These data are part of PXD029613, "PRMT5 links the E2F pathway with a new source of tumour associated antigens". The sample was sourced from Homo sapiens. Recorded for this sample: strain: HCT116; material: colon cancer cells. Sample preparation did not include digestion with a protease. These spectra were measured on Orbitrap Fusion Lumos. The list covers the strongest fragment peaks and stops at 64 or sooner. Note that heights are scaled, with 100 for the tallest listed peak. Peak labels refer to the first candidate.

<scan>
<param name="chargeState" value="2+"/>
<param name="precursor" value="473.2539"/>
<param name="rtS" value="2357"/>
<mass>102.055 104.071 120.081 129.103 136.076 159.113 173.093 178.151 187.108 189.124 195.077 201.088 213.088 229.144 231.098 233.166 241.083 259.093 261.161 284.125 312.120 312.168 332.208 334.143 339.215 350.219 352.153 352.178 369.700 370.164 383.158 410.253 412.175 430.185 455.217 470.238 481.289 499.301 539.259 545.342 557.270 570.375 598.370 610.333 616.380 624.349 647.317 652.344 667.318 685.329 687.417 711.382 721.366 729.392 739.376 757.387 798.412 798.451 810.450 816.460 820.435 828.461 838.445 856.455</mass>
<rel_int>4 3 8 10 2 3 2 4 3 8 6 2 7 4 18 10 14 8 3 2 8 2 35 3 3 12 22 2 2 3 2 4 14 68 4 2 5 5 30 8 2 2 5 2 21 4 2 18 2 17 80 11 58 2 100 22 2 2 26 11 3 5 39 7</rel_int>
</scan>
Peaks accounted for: 189.124 = y2 +VA, 545.342 = y5 +RLS, 616.380 = y6 +A, 687.417 = y7 +A, 816.460 = y8 +E, 259.093 = b2 +EE, 557.270 = b5 +AAR, 757.387 = b7 +LS, 856.455 = b8 +V, 598.370 = y6-H2O, 798.451 = y8-H2O, 241.083 = b2-H2O, 312.120 = b3-H2O, 383.158 = b4-H2O, 539.259 = b5-H2O, 652.344 = b6-H2O, 739.376 = b7-H2O, 838.445 = b8-H2O, 102.055 = a1, 231.098 = a2, 729.392 = a7, 828.461 = a8, 159.113 = int SV-CO, 173.093 = int EA-CO, 187.108 = int SV, 201.088 = int EA
Candidate peptides: {"EEAARLSVA": 0.99}
PTMs: none
Elemental formula: C39H68N12O15
Theoretical neutral mass: 944.4927 Da
Precursor mass error: +0.6 ppm
Explained intensity: 53%
Cleavages seen: 7 of 8
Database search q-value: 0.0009